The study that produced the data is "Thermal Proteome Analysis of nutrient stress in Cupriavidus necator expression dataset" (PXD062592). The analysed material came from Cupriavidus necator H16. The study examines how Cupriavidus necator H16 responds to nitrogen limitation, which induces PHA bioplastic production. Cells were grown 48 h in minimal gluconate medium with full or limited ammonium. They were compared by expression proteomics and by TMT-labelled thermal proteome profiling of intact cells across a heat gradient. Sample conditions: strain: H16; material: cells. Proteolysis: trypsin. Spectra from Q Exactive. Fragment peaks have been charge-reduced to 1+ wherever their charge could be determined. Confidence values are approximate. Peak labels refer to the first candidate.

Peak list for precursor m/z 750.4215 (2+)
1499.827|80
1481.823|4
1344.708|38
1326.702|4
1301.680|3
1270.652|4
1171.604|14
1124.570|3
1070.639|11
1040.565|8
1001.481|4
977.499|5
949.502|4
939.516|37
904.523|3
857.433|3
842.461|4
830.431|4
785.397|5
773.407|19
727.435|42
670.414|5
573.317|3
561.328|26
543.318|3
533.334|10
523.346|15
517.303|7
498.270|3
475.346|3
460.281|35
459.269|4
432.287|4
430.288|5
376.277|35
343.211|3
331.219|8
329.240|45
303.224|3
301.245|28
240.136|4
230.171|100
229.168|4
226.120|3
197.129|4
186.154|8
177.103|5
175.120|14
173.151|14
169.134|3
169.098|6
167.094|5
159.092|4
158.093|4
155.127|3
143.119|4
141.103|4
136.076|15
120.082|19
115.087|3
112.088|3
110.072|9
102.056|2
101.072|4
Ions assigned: 120.08 is imm(F) | 230.17 is whole tag | 301.25 is a1 | 329.24 is b1 | 376.28 is y1 | 432.29 is a2 | 460.28 is b2 | 523.35 is y2 | 533.33 is a3 | 543.32 is b3-18 | 561.33 is b3 | 670.41 is y3 | 727.44 is y4 | 773.41 is b5 | 830.43 is b6 | 842.46 is y5 | 939.52 is y6 | 949.50 is a7 | 977.50 is b7 | 1040.57 is y7 | 1124.57 is b8 | 1171.60 is y8
ID: [TMT6plex]-VMTPDGFFK[TMT6plex], 0.99
Elemental formula: C65[13C]8H112N12[15N]2O17S
Precursor mass error: +1.7 ppm
Matched intensity: 59%
Bonds covered: 8 of 8
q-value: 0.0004
Observed mass: 1498.828 Da